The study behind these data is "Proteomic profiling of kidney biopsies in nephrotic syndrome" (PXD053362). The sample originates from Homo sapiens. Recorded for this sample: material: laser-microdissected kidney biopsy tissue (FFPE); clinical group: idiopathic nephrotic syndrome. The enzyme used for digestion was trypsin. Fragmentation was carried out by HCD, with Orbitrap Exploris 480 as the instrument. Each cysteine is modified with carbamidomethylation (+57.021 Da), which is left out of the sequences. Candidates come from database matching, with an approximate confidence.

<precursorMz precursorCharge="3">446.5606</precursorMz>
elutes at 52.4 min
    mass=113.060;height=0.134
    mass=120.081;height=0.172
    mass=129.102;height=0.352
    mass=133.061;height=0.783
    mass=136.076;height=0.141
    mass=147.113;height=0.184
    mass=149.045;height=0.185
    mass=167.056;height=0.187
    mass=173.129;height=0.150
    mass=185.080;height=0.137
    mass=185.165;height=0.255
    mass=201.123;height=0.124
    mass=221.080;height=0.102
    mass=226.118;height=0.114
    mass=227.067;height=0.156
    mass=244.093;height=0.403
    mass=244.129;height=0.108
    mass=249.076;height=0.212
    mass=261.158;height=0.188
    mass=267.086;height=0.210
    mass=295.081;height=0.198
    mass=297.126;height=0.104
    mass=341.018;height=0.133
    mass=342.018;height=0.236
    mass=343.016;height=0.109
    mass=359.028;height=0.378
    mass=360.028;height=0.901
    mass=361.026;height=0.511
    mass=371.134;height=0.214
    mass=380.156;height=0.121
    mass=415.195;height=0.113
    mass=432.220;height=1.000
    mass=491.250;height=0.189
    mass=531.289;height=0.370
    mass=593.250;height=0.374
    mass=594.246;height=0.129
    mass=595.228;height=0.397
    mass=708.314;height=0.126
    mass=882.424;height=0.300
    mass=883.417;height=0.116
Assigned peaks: y1 (147.113), y2 (261.158), y4 (432.220), y5 (531.289), y8 (882.424), y9(2+) (491.250), b2 (244.093), b5 (593.250), y1-H2O (129.102), y2-NH3 (244.129), y4-NH3 (415.195), b2-NH3 (227.067)
Best candidate: DQIVDLTVGNNK + a sodium ion in place of a proton (+21.982 Da) (site open)
P(correct): 90%
Neutral mass: 1336.660 Da